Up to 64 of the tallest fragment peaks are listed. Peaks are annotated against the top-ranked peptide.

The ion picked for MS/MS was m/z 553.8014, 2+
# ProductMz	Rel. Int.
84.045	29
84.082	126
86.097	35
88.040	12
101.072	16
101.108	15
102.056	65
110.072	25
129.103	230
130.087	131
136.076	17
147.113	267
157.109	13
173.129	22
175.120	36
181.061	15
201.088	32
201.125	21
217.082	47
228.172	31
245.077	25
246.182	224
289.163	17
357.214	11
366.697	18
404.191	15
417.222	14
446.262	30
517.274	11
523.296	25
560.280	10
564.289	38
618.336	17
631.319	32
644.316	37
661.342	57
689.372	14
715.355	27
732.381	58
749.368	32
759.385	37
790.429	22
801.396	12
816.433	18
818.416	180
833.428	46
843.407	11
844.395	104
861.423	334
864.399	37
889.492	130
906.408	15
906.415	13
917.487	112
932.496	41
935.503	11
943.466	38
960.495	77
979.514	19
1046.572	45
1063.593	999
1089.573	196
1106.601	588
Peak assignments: y1 +K (147.113), y2 +V (246.182), y4 +AE (446.262), b5 (661.342), b6 +A (732.381), b6 2+ (366.697), b7 +E (861.423), b8 +V (960.495), y1-H2O (129.103), y1-NH3 (130.087), y2-H2O (228.172), y3-H2O (357.214), b5-NH3 (644.316), b6-NH3 (715.355), b7-H2O (843.407), b7-NH3 (844.395), b8-NH3 (943.466), a7 (833.428), a8 (932.496), prec (1106.601), imm E-H2O (84.045), imm K-NH3 (84.082), imm K (101.108), imm E (102.056)
First choice: RGFK(carb)EAEVK
Probability: 90%
Modifications: carbamylation on K4
Chemical formula: C48H79N15O15
Matched intensity: 52%
Measured neutral mass: 1105.588 Da
Residues whose order the peaks leave open: R1-E5

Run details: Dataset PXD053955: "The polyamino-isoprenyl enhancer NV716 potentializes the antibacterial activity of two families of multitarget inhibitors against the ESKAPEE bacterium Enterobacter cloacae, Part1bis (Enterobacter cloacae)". The sample originates from Enterobacter cloacae. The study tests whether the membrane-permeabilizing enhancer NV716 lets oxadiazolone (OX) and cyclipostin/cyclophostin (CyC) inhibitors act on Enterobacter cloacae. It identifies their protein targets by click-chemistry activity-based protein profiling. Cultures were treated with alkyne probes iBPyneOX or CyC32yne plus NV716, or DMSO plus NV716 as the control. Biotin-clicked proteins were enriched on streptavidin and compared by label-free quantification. Conditions of this sample: strain: ATCC 23355; material: cell lysate; extract: streptavidin enrichment of click-labelled proteins. Digestion protease: trypsin. Acquired on Q Exactive Plus. Peaks come from MaxQuant's processed lists, in which most multiply charged fragments are given as 1+.